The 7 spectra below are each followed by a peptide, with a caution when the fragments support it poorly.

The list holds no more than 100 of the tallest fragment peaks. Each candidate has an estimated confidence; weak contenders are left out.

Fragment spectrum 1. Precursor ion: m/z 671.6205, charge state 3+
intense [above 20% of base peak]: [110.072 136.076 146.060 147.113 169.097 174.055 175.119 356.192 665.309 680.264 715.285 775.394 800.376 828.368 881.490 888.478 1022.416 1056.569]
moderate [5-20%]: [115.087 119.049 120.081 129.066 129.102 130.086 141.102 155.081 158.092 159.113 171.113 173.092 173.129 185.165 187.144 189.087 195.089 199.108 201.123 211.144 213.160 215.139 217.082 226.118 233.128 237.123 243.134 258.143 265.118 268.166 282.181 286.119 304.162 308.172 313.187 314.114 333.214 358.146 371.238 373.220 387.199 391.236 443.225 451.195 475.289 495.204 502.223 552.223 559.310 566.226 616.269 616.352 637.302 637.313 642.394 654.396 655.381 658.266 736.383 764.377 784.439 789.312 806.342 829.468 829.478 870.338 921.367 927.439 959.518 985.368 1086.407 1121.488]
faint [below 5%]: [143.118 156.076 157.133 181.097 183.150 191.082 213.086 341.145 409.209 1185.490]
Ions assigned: 175.119 (y1+ +R), 304.162 (y2+ +E), 451.195 (y3+ +M[Oxidation]), 566.226 (y4+ +D), 680.264 (y5+ +N), 870.338 (y6+ +W[Trp->Kynurenin]), 985.368 (y7+ +D), 1086.407 (y8+ +T), 1185.490 (y9+ +V), 658.266 (b5+), 715.285 (b6+ +G), 358.146 (b6++), 828.368 (b7+ +I), 927.439 (b8+ +V), 158.092 (y1-NH3+), 387.199 (y3-CH4SO+), 502.223 (y4-CH4SO+), 616.269 (y5-CH4SO+), 806.342 (y6-CH4SO+), 921.367 (y7-CH4SO+), 1022.416 (y8-CH4SO+), 1121.488 (y9-CH4SO+), 233.128 (a2+), 800.376 (a7+), 308.172 (internal HGI), 495.204 (internal PMEH), 552.223 (internal PMEHG), 665.309 (internal PMEHGI), 110.072 (imm. H), 136.076 (imm. Y)
Best match: YPMEHGIVTDW[Trp->Kynurenin]NDM[Oxidation]ER (high)
Elemental formula: C85H125N23O30S2

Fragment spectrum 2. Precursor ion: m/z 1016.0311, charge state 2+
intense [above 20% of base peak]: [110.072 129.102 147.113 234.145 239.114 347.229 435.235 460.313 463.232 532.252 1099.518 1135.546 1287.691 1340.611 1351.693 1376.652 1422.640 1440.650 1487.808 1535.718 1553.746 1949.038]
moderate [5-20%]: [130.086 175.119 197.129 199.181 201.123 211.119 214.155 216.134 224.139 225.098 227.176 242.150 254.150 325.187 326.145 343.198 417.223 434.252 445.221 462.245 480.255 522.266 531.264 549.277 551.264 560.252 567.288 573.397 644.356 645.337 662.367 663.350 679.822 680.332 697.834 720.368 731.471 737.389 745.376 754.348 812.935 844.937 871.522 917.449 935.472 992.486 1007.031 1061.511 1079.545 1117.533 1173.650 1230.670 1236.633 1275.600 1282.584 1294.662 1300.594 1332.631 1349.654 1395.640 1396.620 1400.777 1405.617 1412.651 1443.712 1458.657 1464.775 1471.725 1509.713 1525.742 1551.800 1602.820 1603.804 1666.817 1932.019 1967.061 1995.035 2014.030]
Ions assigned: 147.113 (y1+ +K), 234.145 (y2+ +S), 347.229 (y3+ +I), 460.313 (y4+ +L), 573.397 (y5+ +L), 731.471 (y7+ +GT), 1294.662 (y14+), 1351.693 (y15+ +G), 1464.775 (y16+ +L), 1551.800 (y17+ +S), 844.937 (y18++ +H), 242.150 (b2+ +QL), 343.198 (b3+ +T), 480.255 (b4+ +H), 567.288 (b5+ +S), 737.389 (b7+ +LG), 1300.594 (b14+), 1458.657 (b16+ +GT), 129.102 (y1-H2O+), 130.086 (y1-NH3+), 216.134 (y2-H2O+), 871.522 (y9-CH4SO+), 1173.650 (y13-CH4SO+), 1230.670 (y14-CH4SO+), 1287.691 (y15-CH4SO+), 1400.777 (y16-CH4SO+), 1487.808 (y17-CH4SO+), 812.935 (y18-CH4SO++), 224.139 (b2-H2O+), 325.187 (b3-H2O+), 462.245 (b4-H2O+), 463.232 (b4-NH3+), 549.277 (b5-H2O+), 662.367 (b6-H2O+), 663.350 (b6-NH3+), 720.368 (b7-NH3+), 992.486 (b11-NH3+), 1135.546 (b13-H2O+), 1282.584 (b14-H2O+), 1440.650 (b16-H2O+), 1553.746 (b17-H2O+), 1666.817 (b18-H2O+), 214.155 (a2+), 1007.031 (precursor-H2O++), 199.181 (internal LL-CO), 201.123 (internal SL), 211.119 (internal TH-CO), 225.098 (internal HS), 227.176 (internal LL), 239.114 (internal TH), 326.145 (internal THS), 110.072 (imm. H)
Best match: QLTHSLGGGTGSGM[Oxidation]GTLLISK (low) or QLTHSLGGGTGSGM[Oxidation]GTLLLSK (very low)

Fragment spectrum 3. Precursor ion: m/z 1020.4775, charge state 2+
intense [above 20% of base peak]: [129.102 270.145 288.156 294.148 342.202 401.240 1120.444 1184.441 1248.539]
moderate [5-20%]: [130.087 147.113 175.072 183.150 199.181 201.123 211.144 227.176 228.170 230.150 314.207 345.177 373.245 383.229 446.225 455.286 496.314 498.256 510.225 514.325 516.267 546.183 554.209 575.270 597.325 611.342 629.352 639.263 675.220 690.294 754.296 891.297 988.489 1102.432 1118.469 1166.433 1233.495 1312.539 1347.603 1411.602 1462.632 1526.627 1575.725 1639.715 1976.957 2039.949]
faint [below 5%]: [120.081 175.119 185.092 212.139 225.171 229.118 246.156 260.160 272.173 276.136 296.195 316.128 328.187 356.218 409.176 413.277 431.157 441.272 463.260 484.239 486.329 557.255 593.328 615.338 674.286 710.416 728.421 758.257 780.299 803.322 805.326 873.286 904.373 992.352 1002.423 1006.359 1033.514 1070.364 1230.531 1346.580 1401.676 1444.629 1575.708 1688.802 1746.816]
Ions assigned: 147.113 (y1+ +K), 294.148 (y2+ +M[Oxidation]), 409.176 (y3+ +D), 510.225 (y4+ +T), 639.263 (y5+ +E), 754.296 (y6+ +D), 1184.441 (y9+ +PW[Dioxidation]D), 1312.539 (y10+ +K), 1411.602 (y11+ +V), 1526.627 (y12+ +D), 1639.715 (y13+ +L), 175.072 (b2+ +SS), 288.156 (b3+ +I), 401.240 (b4+ +I), 514.325 (b5+ +L), 629.352 (b6+ +D), 728.421 (b7+ +V), 1746.816 (b15+), 129.102 (y1-H2O+), 130.087 (y1-NH3+), 230.150 (y2-CH4SO+), 276.136 (y2-H2O+), 345.177 (y3-CH4SO+), 446.225 (y4-CH4SO+), 575.270 (y5-CH4SO+), 690.294 (y6-CH4SO+), 805.326 (y7-CH4SO+), 1070.364 (y8-NH3+), 1120.444 (y9-CH4SO+), 1166.433 (y9-H2O+), 1248.539 (y10-CH4SO+), 1347.603 (y11-CH4SO+), 1462.632 (y12-CH4SO+), 1575.725 (y13-CH4SO+), 1688.802 (y14-CH4SO+), 270.145 (b3-H2O+), 383.229 (b4-H2O+), 496.314 (b5-H2O+), 611.342 (b6-H2O+), 710.416 (b7-H2O+), 260.160 (a3+), 373.245 (a4+), 486.329 (a5+), 2039.949 (precursor+), 199.181 (internal II-CO), 201.123 (internal SI), 227.176 (internal II), 228.170 (internal VK), 229.118 (internal LD), 296.195 (internal SII-H2O), 314.207 (internal SII), 316.128 (internal PW[Dioxidation]), 328.187 (internal LDV), 342.202 (internal ILD), 431.157 (internal PW[Dioxidation]D), 441.272 (internal ILDV), 455.286 (internal IILD), 546.183 (internal PW[Dioxidation]DD)
Best match: SSIILDVKPW[Dioxidation]DDETDM[Oxidation]K (low) or SSILLDVKPW[Dioxidation]DDETDM[Oxidation]K (very low)

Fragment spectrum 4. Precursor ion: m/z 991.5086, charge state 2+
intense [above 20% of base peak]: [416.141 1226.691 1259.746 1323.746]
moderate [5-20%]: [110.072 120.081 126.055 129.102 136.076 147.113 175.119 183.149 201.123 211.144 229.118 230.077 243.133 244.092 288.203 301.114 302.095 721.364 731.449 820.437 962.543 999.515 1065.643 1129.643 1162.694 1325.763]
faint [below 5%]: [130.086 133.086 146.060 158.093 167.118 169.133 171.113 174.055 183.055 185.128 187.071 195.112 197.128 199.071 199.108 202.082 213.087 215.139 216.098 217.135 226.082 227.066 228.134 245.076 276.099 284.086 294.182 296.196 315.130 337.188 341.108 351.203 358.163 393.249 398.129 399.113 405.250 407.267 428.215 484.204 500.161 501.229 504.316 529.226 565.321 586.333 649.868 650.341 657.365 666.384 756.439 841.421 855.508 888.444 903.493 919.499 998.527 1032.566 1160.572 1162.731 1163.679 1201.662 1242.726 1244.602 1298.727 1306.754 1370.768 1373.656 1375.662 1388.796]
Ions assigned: 175.119 (y1+ +R), 721.364 (y6+), 820.437 (y7+ +V), 919.499 (y8+ +V), 1129.643 (y10+ +PI), 565.321 (y10++), 1226.691 (y11+ +P), 1323.746 (y12+ +P), 230.077 (b2+ +ND), 301.114 (b3+ +A), 416.141 (b4+ +D), 529.226 (b5+ +L), 158.093 (y1-NH3+), 586.333 (y5-CH4SO+), 657.365 (y6-CH4SO+), 756.439 (y7-CH4SO+), 855.508 (y8-CH4SO+), 1065.643 (y10-CH4SO+), 1162.694 (y11-CH4SO+), 1259.746 (y12-CH4SO+), 1388.796 (y13-CH4SO+), 284.086 (b3-NH3+), 398.129 (b4-H2O+), 399.113 (b4-NH3+), 202.082 (a2+), 501.229 (a5+), 358.163 (internal DLE), 405.250 (internal PPPI), 407.267 (internal PPIV), 504.316 (internal PPPIV)
Best match: NDADLEPPPIVVATINM[Oxidation]R isolated at M+1 (very high)
Elemental formula: C85H141N23O29S

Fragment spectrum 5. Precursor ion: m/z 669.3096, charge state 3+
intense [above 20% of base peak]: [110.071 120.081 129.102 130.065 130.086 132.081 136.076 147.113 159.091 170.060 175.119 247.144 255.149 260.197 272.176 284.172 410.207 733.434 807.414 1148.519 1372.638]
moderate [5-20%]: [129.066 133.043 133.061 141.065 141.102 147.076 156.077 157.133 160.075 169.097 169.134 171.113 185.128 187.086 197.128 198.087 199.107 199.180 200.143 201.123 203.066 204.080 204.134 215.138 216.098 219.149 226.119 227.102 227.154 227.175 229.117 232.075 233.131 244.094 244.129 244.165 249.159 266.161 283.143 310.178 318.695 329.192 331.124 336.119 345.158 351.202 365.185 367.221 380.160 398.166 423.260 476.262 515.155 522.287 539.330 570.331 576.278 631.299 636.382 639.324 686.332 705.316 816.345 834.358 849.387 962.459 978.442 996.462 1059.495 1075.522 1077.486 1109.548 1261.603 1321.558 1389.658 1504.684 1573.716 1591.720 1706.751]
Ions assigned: 147.113 (y1+ +K), 284.172 (y2+ +H), 576.278 (y4+ +YE), 705.316 (y5+ +E), 834.358 (y6+ +E), 962.459 (y7+ +K), 1077.486 (y8+ +D), 1148.519 (y9+ +A), 1261.603 (y10+ +L), 631.299 (y10++), 1389.658 (y11+ +Q), 1504.684 (y12+ +N[Deamidated]), 1591.720 (y13+ +S), 1706.751 (y14+ +D), 129.102 (y1-H2O+), 130.086 (y1-NH3+), 266.161 (y2-H2O+), 816.345 (y6-H2O+), 1372.638 (y11-NH3+), 686.332 (y11-H2O++), 1573.716 (y13-H2O+), 272.176 (a2+), 331.124 (internal SN[Deamidated]Q), 110.071 (imm. H), 136.076 (imm. Y), 159.091 (imm. W)
Best match: WLDSN[Deamidated]QLADKEEYEHK (high)
Elemental formula: C88H128N22O32

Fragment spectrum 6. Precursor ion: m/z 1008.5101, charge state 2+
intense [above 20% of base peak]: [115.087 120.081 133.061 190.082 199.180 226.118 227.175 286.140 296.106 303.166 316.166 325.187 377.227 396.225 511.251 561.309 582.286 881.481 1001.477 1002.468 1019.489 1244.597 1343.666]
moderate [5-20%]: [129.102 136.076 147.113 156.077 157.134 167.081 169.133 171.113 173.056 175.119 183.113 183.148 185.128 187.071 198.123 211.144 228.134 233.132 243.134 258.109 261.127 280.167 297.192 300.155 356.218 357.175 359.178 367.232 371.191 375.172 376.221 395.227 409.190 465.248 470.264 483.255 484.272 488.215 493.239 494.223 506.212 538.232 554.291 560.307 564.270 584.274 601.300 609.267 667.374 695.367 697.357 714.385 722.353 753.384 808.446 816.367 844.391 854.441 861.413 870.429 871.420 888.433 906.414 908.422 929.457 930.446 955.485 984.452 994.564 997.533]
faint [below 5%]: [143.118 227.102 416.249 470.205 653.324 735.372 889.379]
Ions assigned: 133.061 (y1+ +N), 190.082 (y2+ +G), 303.166 (y3+ +L), 416.249 (y4+ +I), 997.533 (y10+), 227.175 (b2+ +LL), 356.218 (b3+ +E), 601.300 (b5+ +MN), 714.385 (b6+ +L), 861.413 (b7+ +M[Oxidation]), 1019.489 (b9+ +SA), 1244.597 (b11+ +PQ), 1343.666 (b12+ +V), 173.056 (y2-NH3+), 286.140 (y3-NH3+), 470.264 (y5-NH3+), 584.274 (b5-NH3+), 697.357 (b6-NH3+), 844.391 (b7-NH3+), 930.446 (b8-H2O+), 955.485 (b9-CH4SO+), 1001.477 (b9-H2O+), 1002.468 (b9-NH3+), 199.180 (a2+), 258.109 (internal ADA), 300.155 (internal DAI), 325.187 (internal PQV), 357.175 (internal VADA), 371.191 (internal ADAI), 375.172 (internal NLM[Oxidation]), 396.225 (internal APQV), 488.215 (internal LEMN), 506.212 (internal MNLM[Oxidation]), 511.251 (internal PQVAD), 582.286 (internal PQVADA)
Best match: LLEMNLM[Oxidation]SAPQVADAILGN (very high)
Elemental formula: C86H146N22O29S2

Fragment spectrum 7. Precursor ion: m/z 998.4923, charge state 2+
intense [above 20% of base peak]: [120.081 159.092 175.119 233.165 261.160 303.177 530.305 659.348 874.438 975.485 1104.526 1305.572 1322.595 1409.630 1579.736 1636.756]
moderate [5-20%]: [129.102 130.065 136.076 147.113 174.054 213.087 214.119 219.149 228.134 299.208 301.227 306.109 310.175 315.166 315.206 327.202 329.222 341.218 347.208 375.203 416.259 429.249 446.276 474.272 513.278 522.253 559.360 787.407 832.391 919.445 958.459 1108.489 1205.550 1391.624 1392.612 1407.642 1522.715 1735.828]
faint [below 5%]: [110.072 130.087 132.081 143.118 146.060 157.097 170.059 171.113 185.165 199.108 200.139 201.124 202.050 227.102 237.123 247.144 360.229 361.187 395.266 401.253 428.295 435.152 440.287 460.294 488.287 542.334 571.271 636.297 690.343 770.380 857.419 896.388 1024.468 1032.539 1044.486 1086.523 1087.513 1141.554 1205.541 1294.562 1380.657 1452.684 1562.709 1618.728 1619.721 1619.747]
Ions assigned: 175.119 (y1+ +R), 303.177 (y2+ +Q), 416.259 (y3+ +L), 530.305 (y4+ +N), 659.348 (y5+ +E), 787.407 (y6+ +Q), 874.438 (y7+ +S), 975.485 (y8+ +T), 1104.526 (y9+ +E), 1322.595 (y10+ +W[Dioxidation]), 1409.630 (y11+ +S), 1522.715 (y12+ +L), 1579.736 (y13+ +G), 1636.756 (y14+ +G), 1735.828 (y15+ +V), 261.160 (b2+ +LF), 360.229 (b3+ +V), 474.272 (b5+ +GG), 513.278 (y4-NH3+), 770.380 (y6-NH3+), 857.419 (y7-NH3+), 958.459 (y8-NH3+), 1086.523 (y9-H2O+), 1305.572 (y10-NH3+), 1391.624 (y11-H2O+), 1392.612 (y11-NH3+), 1619.721 (y14-NH3+), 1562.709 (b14-H2O+), 233.165 (a2+), 446.276 (a5+), 129.102 (internal VG-CO), 143.118 (internal GL-CO), 157.097 (internal VG), 171.113 (internal GL), 200.139 (internal NL-CO), 201.124 (internal LS), 214.119 (internal VGG), 219.149 (internal FV-CO), 228.134 (internal NL), 247.144 (internal FV), 306.109 (internal SW[Dioxidation]), 315.166 (internal GGLS), 327.202 (internal VGGL), 361.187 (internal FVGG), 435.152 (internal SW[Dioxidation]E), 120.081 (imm. F), 159.092 (imm. W)
Best match: LFVGGLSW[Dioxidation]ETSQENLQR (high)
Elemental formula: C87H134N24O30

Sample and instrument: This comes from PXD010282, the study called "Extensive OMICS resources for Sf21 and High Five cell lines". Species listed for the study: Spodoptera frugiperda and Trichoplusia ni. Proteins were cut into peptides with trypsin. Where isotope peaks gave a fragment's charge, it was converted to its singly charged m/z.